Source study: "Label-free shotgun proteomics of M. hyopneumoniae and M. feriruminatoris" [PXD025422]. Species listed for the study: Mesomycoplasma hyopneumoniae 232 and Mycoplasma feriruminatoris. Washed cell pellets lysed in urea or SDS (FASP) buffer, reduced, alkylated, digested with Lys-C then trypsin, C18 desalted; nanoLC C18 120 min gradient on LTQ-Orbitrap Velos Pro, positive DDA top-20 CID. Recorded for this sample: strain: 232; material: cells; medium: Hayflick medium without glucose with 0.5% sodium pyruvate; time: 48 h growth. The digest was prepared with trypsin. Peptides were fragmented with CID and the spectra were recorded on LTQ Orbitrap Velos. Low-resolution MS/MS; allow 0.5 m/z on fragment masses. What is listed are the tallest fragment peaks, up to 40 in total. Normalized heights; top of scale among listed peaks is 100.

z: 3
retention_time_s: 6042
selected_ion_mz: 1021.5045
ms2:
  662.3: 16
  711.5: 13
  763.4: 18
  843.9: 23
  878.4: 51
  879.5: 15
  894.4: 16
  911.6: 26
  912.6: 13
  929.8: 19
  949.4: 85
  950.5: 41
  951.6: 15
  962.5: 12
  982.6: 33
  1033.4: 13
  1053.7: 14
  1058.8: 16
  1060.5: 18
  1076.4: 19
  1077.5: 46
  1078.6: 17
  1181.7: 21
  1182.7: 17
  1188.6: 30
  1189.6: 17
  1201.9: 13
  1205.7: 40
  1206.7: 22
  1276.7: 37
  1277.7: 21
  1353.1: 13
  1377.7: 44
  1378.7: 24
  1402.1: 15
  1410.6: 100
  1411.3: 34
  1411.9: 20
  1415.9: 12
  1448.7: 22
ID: LKLDQIEAAAQSFAQATAQQAN(deam)TSESDPK
ID confidence: 98%
Modified residues: deamidation on N22; Chemical formula: C129H208N36O50; Calculated monoisotopic mass: 3061.4840 Da; Precursor error: +2.5 ppm; Matched intensity: 87%; Backbone bonds with an ion: 18 of 28; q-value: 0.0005; Protein: Chaperone protein DnaK (dnaK, Q49539); Species: Mesomycoplasma hyopneumoniae; Observed mass: 3061.492 Da; Residues the ladder does not order: L1-K2, L3-I6, E7-A8, S12-F13, A14-Q15, S24-S26, P28-K29
Matched peaks: 662.3 (y6), 763.4 (y7), 878.4 (y8), 949.4 (y9), 1077.5 (y10), 1205.7 (y11), 1276.7 (y12), 1377.7 (y13), 1448.7 (y14), 1411.3 (y27²⁺), 711.5 (b6), 911.6 (b8), 982.6 (b9), 1053.7 (b10), 1181.7 (b11), 1415.9 (b13), 843.9 (b16²⁺), 929.8 (b18²⁺), 1353.1 (b26²⁺), 1410.6 (b27²⁺), 1060.5 (y10-NH3), 1188.6 (y11-NH3), 879.5 (y8 iso1), 912.6 (b8 iso1), 950.5 (y9 iso1), 1078.6 (y10 iso1), 1182.7 (b11 iso1), 1189.6 (y11-NH3 iso1), 1206.7 (y11 iso1), 1277.7 (y12 iso1), 1378.7 (y13 iso1)